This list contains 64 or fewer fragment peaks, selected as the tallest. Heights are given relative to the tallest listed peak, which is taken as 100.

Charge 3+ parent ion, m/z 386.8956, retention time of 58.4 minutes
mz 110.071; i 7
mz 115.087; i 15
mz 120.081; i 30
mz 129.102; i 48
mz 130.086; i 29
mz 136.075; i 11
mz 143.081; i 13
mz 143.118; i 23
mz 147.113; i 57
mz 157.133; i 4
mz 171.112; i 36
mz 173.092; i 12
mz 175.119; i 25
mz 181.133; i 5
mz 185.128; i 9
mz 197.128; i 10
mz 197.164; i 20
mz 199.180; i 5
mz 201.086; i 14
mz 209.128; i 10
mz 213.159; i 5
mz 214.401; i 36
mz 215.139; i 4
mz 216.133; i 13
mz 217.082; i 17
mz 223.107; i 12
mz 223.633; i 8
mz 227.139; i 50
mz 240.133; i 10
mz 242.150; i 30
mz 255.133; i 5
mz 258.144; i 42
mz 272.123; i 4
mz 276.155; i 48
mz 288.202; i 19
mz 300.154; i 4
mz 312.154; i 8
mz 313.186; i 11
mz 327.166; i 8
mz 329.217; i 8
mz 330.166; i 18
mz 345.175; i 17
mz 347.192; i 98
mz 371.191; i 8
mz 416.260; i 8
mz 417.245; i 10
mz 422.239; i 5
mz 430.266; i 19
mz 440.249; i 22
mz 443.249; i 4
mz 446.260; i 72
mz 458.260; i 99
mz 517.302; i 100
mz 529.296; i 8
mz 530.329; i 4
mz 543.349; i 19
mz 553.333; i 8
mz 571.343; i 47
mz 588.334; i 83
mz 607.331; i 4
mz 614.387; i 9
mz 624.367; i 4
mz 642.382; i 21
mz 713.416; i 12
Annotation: y1 (147.113), y2 (276.155), y3 (347.192), y4 (446.260), y4^2 (223.633), y5 (517.302), y6 (588.334), b2 (216.133), b3 (345.175), b3^2 (173.092), b4 (458.260), b5 (571.343), b6 (642.382), b7 (713.416), y1-18 (129.102), y1-17 (130.086), y2-18 (258.144), y3-17 (330.166), b3-18 (327.166), b4-18 (440.249), b5-18 (553.333), b6-18 (624.367), a4 (430.266), a5 (543.349), a6 (614.387), internal AA-28 (115.087), internal AA (143.081), internal AV-28 (143.118), internal IA-28 (157.133), internal AV (171.112), internal IA (185.128), internal AE (201.086), internal SE (217.082), internal AAV (242.150), internal VAE (300.154), internal AAVA (313.186), internal AVAE (371.191), internal SELI (443.249)
Proposed peptides: {"KSELIAAVAEK": "high"}
Calculated monoisotopic mass: 1157.6656 Da
Precursor mass error: -0.5 ppm
Bonds covered: 9 of 10
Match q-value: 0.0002
Measured neutral mass: 1157.665 Da

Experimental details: Species of origin: Nautilia sp. PV-1. The sample: strain: PV-1; material: cells; genome: NZ_CP026530. The proteins were cleaved with trypsin. Spectra were acquired on Q Exactive HF.